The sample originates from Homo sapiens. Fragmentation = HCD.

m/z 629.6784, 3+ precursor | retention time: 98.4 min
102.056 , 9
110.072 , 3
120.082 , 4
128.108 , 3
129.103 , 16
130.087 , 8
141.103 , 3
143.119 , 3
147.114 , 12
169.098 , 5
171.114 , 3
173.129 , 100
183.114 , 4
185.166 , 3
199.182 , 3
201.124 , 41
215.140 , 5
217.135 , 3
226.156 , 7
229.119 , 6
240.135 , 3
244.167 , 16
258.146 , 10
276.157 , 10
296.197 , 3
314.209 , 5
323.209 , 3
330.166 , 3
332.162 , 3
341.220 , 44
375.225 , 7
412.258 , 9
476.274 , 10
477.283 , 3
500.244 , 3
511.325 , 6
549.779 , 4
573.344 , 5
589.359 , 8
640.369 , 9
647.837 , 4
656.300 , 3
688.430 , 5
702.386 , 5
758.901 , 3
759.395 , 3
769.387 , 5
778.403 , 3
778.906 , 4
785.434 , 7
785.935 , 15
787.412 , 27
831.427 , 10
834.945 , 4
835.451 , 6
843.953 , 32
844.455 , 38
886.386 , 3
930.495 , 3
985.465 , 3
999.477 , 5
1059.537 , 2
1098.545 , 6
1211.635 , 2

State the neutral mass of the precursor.
1886.013 Da, found by subtracting 1.00728 from the m/z and multiplying the difference by 3.

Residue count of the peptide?
17 residues in total.

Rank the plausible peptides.
* SLLGTREPDTEVITVEK (98%)

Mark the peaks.
immonium E 102.056
y1-18 129.103
y1-17 130.087
LG-28 internal 143.119
y1 147.114
LG internal 171.114
a2 173.129
b2-18 183.114
b2 201.124
IT internal 215.140
EV internal 229.119
y2-18 258.146
y2 276.157
b3-18 296.197
b3 314.209
TEV internal 330.166
y3 375.225
y4 476.274
y5 589.359
y6 688.430
y13^2 758.901
y13^2+i 759.395
y14-18^2 778.403
y14-18^2+i 778.906
y14^2 787.412
y15-18^2 834.945
y15-18^2+i 835.451
y15^2 843.953
y15^2+i 844.455

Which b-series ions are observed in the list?
b2 and b3.

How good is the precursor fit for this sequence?
The error is +7.3 ppm relative to the theoretical m/z of 629.6738.

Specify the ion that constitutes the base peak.
m/z 173.129 is identified as a2, representing the first 2 residues (SL), charge 1+, minus CO.